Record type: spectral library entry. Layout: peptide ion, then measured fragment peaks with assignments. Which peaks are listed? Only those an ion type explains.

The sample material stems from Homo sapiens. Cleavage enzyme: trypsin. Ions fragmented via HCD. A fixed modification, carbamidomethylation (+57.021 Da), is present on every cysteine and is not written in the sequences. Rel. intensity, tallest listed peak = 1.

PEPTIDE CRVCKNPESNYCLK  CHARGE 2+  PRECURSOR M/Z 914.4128
129.103 / 0.16 y1-H2O
130.086 / 0.08 y1-NH3
133.043 / 0.09 a1
136.076 / 0.13 imm(Y)
147.113 / 0.22 y1
202.083 / 0.06 int. SN
227.103 / 0.11 int. PE
246.128 / 0.10 int. CL-CO
260.197 / 0.27 y2
274.122 / 0.07 int. CL
300.112 / 0.12 b2-NH3
317.139 / 0.14 b2
416.209 / 0.10 b3
420.227 / 0.54 y3
428.177 / 0.07 int. NPES
576.237 / 0.17 b4
583.290 / 0.22 y4
591.241 / 0.07 int. PESNY
696.299 / 0.10 b11-NH3^2
697.329 / 0.14 y5
704.333 / 0.30 b5
704.807 / 0.17 b11^2
776.311 / 0.15 b12-NH3^2
784.367 / 0.30 y6
784.823 / 0.36 b12^2
790.385 / 0.07 a6
800.365 / 0.09 b6-H2O
801.349 / 0.14 b6-NH3
818.377 / 0.64 b6
832.855 / 0.10 b13-NH3^2
841.364 / 0.29 b13^2
841.865 / 0.41 b13^2 iso1
905.417 / 0.27 precursor-H2O^2
905.908 / 1.00 precursor-NH3^2
1010.460 / 0.42 y8
1016.474 / 0.07 a8
1044.471 / 0.36 b8
1124.503 / 0.16 y9
1131.513 / 0.10 b9
1245.538 / 0.18 b10
1380.612 / 0.21 a11
1408.608 / 0.16 b11
1568.645 / 0.06 b12
ID confidence: 90%

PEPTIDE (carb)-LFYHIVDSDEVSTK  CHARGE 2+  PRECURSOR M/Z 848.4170
120.081 / 1.00 imm(F)
129.102 / 0.76 a1
130.086 / 0.27 y1-NH3
136.076 / 0.35 imm(Y)
147.113 / 0.47 y1
157.097 / 0.39 b1
201.122 / 0.13 int. EV-CO
223.155 / 0.37 int. HI-CO
229.118 / 0.12 int. EV
230.149 / 0.06 y2-H2O
245.076 / 0.13 int. DE
248.160 / 0.35 y2
251.150 / 0.29 int. HI
273.134 / 0.23 int. YH-CO
301.129 / 0.34 int. YH
304.165 / 0.56 b2
335.192 / 0.58 y3
414.214 / 0.17 int. YHI
434.261 / 0.21 y4
447.135 / 0.05 int. DSDE
448.197 / 0.14 int. FYH
467.231 / 0.07 b3
563.303 / 0.21 y5
576.290 / 0.05 a4
604.288 / 0.44 b4
615.303 / 0.25 y11^2
717.376 / 0.15 b5
765.361 / 0.20 y7
880.387 / 0.27 y8
979.457 / 0.56 y9
1092.533 / 0.39 y10
1229.593 / 0.23 y11
ID confidence: 99%

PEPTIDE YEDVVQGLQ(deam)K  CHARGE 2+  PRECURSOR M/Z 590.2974
101.071 / 0.08 imm(Q)
102.055 / 0.07 imm(E)
129.102 / 0.09 y1-H2O
130.086 / 0.07 y1-NH3
136.076 / 1.00 imm(Y)
147.113 / 0.12 y1
187.108 / 0.06 int. DV-CO
215.103 / 0.03 int. DV
228.134 / 0.03 int. VQ
245.077 / 0.02 int. ED
258.145 / 0.04 y2-H2O
265.118 / 0.43 a2
276.155 / 0.04 y2
293.113 / 0.18 b2
389.238 / 0.03 y3
408.140 / 0.17 b3
446.261 / 0.14 y4
557.292 / 0.08 y5-NH3
574.320 / 0.09 y5
673.388 / 0.22 y6
772.456 / 0.09 y7
887.484 / 0.38 y8
998.519 / 0.03 y9-H2O
1016.527 / 0.12 y9
ID confidence: 99%